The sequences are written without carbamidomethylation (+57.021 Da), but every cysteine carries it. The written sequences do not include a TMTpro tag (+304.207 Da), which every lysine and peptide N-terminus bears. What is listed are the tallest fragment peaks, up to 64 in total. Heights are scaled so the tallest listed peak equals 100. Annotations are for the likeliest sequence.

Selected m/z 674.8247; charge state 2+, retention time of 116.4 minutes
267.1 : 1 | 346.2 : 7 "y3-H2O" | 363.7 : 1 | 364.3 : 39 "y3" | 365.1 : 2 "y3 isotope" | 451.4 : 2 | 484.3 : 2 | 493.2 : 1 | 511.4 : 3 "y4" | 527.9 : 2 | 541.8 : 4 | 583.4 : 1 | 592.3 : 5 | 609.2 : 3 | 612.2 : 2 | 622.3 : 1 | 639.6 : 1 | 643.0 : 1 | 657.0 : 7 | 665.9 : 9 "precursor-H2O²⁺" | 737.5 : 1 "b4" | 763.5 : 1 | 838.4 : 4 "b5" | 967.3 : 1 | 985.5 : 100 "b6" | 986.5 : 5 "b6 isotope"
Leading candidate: GEMDTFPTF - confident, 99%
PTMs: only the fixed ones
Calculated monoisotopic mass: 1347.6341 Da
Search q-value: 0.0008
Termini: one end was not made by the enzyme
Stretches of unproven order: G1-D4, P7-F9

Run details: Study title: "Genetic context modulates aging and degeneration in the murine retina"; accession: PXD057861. The sample comes from Mus musculus. The sample: material: retina; mixed conditions: nine mouse strains at 4, 12 and 18 months, both sexes, plus pooled carrier channel. The digest was prepared with trypsin. MS/MS on Orbitrap Eclipse, fragmentation by CID. Fragment masses are of low resolution, good to about 0.5 m/z.